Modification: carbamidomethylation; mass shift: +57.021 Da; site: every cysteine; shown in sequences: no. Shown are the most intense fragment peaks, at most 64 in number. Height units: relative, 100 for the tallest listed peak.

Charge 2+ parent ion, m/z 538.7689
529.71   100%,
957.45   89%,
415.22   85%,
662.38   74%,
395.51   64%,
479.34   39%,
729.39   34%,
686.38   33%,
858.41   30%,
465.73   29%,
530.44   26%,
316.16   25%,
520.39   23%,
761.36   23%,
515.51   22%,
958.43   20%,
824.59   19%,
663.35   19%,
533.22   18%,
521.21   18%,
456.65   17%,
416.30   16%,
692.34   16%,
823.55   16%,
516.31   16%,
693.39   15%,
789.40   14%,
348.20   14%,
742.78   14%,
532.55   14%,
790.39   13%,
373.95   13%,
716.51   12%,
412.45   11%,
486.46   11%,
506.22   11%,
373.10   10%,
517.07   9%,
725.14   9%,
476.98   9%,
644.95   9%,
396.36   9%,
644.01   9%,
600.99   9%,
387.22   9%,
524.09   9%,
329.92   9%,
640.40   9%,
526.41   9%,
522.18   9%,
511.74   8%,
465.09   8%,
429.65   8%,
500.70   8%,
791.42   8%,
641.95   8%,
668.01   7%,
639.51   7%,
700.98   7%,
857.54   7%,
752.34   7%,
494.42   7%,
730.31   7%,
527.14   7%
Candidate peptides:
#1 AMIVQGEEVT | 0.99
PTMs: none
Formula: C45H77N11O17S
Mass error: +1.2 ppm
Explained intensity: 44%
Backbone bonds with an ion: 5 of 9
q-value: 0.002
Protein match: Collagen alpha-1(XV) chain (COL15A1, P39059)
Residues: 165-174
Cleavage: one end was not made by the enzyme
Identified fragments: y3 +EVT = 348.20, y6 +QGE = 662.38, y7 +V = 761.36, b3 +AMI = 316.16, b4 +V = 415.22, b7 +QGE = 729.39, b8 +E = 858.41, b9 +V = 957.45, y8-17 = 857.54, a4 = 387.22, parent-18^2+ = 529.71, b4 isotope = 416.30, y6 isotope = 663.35, b7 isotope = 730.31, b9 isotope = 958.43

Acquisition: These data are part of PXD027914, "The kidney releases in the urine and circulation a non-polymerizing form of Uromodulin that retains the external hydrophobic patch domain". In terms of species, the sample is from Homo sapiens. Conditions of this sample: method: Orbitrap Fusion Lumos, chymotrypsin digest, CID. Peptides were generated by digestion with chymotrypsin. Method used for fragmentation: CID. Fragment m/z values are accurate only to about 0.5.